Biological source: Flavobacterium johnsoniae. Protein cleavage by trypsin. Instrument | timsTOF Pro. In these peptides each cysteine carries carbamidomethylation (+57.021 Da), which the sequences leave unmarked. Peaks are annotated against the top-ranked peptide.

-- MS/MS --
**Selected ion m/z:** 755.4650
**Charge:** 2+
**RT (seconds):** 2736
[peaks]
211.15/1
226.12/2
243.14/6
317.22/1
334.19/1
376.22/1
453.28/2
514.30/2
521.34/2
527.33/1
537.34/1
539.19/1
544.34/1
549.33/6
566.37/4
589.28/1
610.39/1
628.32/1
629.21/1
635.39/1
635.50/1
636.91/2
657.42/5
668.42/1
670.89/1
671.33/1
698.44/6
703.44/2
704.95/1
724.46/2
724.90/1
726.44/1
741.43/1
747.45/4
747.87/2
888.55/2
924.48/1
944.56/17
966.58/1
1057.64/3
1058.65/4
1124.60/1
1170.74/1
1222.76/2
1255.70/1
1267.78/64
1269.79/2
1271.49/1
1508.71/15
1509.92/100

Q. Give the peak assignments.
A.
prec	1509.92
y12	1267.78
y9	944.56
y13^2	698.44
y6	657.42
b5	566.37
y10 isotope	1058.65
y10	1057.64
b4	453.28
b2-NH3	226.12
b9	966.58
y3	317.22
y5	544.34
y5-NH3	527.33
y11	1170.74

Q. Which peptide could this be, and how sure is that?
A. NKPILGMVIINGLK
How sure: almost certain

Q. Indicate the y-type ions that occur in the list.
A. y3, y5, y6, y9, y10, y11, y12 and y13.